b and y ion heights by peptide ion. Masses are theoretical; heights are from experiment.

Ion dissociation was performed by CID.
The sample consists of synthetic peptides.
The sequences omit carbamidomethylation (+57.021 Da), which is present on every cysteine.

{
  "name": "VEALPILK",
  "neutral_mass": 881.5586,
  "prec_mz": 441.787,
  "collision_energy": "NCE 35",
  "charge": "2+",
  "peaks": {"147.113": [1, "y_1"], "229.118": [40, "b_2"], "300.155": [7, "b_3"], "413.239": [4, "b_4"], "470.334": [12, "y_4"], "583.418": [9, "y_5"], "654.455": [100, "y_6"], "736.460": [2, "b_7"], "783.497": [8, "y_7"]}
}

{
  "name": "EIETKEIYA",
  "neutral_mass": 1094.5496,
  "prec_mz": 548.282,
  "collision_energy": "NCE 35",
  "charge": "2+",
  "peaks": {"243.134": [5, "b_2"], "253.118": [58, "y_2"], "366.202": [4, "y_3"], "372.177": [1, "b_3"], "427.219": [5, "y_7++"], "473.224": [4, "b_4"], "483.761": [1, "y_8++"], "495.245": [100, "y_4"], "503.758": [52, "b_8++"], "601.319": [1, "b_5"], "623.340": [14, "y_5"], "724.388": [17, "y_6"], "730.362": [3, "b_6"], "843.446": [26, "b_7"], "853.430": [22, "y_7"], "1006.509": [3, "b_8"]}
}

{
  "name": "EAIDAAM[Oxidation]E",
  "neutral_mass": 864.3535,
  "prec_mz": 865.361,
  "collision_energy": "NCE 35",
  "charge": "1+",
  "peaks": {"295.096": [12, "y_2"], "314.171": [4, "b_3"], "366.133": [18, "y_3"], "429.198": [7, "b_4"], "437.170": [14, "y_4"], "500.235": [15, "b_5"], "552.197": [20, "y_5"], "571.272": [56, "b_6"], "718.308": [100, "b_7"]}
}